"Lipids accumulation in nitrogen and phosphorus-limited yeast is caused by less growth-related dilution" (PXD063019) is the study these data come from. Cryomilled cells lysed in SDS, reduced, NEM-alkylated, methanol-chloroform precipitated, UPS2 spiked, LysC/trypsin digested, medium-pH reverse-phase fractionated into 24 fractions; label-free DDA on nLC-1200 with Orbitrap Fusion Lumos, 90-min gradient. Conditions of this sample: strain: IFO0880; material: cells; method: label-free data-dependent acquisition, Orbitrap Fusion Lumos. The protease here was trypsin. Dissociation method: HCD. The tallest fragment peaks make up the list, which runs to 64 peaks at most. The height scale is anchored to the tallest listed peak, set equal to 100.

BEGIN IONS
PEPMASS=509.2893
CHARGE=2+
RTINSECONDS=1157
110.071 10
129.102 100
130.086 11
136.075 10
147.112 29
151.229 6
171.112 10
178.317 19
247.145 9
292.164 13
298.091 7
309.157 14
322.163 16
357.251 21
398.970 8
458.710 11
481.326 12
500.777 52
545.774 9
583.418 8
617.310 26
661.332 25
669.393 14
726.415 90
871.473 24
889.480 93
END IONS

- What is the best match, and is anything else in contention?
  1) KYGPSQPLK | high, 99%

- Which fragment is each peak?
  147.112 y1
357.251 y3
669.393 y6
726.415 y7
889.480 y8
292.164 b2
661.332 b6
871.473 b8
129.102 y1-H2O
130.086 y1-NH3
322.163 b6-H2O 2+
500.777 prec-NH3 2+
136.075 Imm-Y

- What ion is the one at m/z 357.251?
  The peak at m/z 357.251 is the ion y3, which here means the last 3 residues (PLK), charge 1+.

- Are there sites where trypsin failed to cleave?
  The sequence shows 1: after K1.

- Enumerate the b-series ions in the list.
  b2, b6 and b8.